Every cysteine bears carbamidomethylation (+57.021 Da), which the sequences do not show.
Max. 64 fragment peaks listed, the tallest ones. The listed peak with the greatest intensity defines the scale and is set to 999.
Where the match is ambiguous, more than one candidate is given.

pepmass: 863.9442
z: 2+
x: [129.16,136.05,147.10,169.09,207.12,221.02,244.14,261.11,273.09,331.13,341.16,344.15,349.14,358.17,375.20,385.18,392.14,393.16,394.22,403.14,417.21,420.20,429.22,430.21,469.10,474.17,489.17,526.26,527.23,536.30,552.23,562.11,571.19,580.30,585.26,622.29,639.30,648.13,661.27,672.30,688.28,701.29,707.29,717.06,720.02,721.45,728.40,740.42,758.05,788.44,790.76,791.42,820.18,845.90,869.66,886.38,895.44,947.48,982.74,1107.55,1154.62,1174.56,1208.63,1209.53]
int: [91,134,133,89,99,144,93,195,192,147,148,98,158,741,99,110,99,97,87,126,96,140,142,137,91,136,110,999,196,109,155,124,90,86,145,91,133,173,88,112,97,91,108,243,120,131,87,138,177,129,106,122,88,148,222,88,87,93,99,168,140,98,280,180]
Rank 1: FSNAVTGFYTIPAPNK, confident, 99%
Formula: C81H119N19O23; Theoretical neutral mass: 1725.8726 Da; Precursor mass error: +0.7 ppm; Explained intensity: 48%; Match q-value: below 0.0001; From protein: ATP-grasp domain-containing protein (Tery_2975, Q110E1); Position in protein: 99-114; Precursor neutral mass: 1725.874 Da; Residues whose order the peaks leave open: F1-N3, G7-Y9
Fragment matches:
- y1-H2O, 129.16
- immonium Y, 136.05
- y1, 147.10
- a2, 207.12
- y2-NH3, 244.14
- y2, 261.11
- b3-H2O, 331.13
- y3-NH3, 341.16
- b3, 349.14
- y3, 358.17
- a4, 392.14
- b4-NH3, 403.14
- b4, 420.20
- y4, 429.22
- y5, 526.26
- y5 M+1, 527.23
- y6-NH3, 622.29
- y6, 639.30
- y7, 740.42
- y10, 1107.55
- y11, 1208.63
- y11 M+1, 1209.53

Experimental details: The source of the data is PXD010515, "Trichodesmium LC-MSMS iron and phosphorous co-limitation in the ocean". Species: Trichodesmium erythraeum IMS101. Sample conditions: strain: IMS101. The protease used was trypsin. Measured on Orbitrap Fusion. Low-resolution MS/MS; allow 0.5 m/z on fragment masses.